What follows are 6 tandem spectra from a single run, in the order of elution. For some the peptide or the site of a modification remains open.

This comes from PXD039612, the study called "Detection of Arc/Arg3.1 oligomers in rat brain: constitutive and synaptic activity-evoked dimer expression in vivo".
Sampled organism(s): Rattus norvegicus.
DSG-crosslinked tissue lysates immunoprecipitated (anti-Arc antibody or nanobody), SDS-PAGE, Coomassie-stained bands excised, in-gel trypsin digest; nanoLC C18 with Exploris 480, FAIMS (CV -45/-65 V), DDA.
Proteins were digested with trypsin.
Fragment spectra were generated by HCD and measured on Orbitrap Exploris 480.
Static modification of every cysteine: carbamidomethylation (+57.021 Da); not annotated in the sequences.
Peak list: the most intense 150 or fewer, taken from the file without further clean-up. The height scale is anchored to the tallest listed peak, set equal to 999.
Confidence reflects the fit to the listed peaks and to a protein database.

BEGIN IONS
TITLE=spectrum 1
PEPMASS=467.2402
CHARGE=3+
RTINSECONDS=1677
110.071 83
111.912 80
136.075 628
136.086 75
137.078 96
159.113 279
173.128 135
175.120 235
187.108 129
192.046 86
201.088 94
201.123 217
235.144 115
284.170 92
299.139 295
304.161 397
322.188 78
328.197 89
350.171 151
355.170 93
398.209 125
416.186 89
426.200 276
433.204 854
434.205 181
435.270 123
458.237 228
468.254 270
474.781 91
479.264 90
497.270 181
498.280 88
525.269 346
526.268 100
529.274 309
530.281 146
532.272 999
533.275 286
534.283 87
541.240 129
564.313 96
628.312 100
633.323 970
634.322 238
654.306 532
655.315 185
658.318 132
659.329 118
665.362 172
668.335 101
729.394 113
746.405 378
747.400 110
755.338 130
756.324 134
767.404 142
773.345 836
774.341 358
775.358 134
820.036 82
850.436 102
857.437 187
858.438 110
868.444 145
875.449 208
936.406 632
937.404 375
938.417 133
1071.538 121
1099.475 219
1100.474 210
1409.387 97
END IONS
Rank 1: unknown

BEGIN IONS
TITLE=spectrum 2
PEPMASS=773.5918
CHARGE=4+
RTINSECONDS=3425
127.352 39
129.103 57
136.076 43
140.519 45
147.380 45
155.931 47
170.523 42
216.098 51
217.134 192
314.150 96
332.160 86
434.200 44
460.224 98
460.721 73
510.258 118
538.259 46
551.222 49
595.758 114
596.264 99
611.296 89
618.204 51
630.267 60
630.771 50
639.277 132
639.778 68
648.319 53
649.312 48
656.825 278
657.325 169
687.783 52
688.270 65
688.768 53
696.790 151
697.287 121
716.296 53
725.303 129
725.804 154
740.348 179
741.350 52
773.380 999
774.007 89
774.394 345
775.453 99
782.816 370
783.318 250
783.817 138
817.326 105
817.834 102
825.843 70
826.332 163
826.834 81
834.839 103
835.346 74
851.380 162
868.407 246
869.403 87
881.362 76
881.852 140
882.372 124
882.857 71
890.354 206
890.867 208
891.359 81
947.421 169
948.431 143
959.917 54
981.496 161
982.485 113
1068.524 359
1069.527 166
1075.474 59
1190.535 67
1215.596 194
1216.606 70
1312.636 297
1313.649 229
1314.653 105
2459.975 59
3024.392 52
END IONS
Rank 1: unidentified

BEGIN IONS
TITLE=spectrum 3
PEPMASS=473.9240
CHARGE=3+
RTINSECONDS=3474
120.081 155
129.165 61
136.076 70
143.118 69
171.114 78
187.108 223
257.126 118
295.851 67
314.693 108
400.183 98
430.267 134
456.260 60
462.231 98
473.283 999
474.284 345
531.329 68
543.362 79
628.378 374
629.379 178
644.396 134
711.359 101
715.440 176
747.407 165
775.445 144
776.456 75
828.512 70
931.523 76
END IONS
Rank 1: unidentified

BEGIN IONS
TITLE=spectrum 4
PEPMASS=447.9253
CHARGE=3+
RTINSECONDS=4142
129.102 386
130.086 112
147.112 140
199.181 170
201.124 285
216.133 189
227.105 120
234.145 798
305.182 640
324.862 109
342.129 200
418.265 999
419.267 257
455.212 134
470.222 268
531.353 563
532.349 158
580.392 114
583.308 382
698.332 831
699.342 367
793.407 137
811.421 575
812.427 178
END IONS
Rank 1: no reliable match

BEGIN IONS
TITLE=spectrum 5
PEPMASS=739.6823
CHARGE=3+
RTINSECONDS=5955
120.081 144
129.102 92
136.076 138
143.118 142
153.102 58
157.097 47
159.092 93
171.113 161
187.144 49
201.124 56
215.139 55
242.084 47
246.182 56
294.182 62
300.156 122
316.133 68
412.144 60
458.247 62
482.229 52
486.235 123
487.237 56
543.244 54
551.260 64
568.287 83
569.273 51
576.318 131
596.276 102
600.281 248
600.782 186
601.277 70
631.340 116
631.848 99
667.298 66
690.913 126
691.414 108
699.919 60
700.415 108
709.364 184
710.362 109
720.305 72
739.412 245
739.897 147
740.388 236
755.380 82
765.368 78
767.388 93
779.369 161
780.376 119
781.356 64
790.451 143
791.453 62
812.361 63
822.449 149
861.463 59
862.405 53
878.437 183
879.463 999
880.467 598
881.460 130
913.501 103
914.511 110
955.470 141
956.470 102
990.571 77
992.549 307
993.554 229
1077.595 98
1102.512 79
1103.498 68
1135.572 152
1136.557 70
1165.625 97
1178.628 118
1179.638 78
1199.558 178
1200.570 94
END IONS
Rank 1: no peptide assigned

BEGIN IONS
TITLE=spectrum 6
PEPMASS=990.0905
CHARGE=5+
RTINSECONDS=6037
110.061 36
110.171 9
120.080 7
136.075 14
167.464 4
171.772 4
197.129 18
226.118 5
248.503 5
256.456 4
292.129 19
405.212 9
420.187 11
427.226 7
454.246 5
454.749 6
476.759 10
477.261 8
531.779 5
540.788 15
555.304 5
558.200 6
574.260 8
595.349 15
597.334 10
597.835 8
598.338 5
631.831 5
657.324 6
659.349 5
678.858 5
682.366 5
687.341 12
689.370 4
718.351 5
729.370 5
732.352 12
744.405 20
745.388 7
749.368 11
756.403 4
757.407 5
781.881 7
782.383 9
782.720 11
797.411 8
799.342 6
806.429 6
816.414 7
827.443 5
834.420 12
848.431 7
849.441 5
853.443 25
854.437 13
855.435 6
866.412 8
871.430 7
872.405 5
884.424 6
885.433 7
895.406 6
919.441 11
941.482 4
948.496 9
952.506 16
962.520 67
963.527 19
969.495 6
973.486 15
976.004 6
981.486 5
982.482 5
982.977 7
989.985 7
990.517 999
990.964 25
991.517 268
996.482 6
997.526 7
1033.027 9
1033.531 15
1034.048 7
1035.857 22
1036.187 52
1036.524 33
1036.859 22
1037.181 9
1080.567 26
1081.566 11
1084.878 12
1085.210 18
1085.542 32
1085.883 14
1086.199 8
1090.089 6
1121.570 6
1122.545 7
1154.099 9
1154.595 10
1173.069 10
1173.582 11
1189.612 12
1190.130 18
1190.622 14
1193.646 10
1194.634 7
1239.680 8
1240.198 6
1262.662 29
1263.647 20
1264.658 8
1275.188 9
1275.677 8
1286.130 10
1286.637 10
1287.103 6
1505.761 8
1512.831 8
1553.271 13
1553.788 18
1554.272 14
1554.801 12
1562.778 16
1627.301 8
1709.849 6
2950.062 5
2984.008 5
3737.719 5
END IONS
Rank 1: none found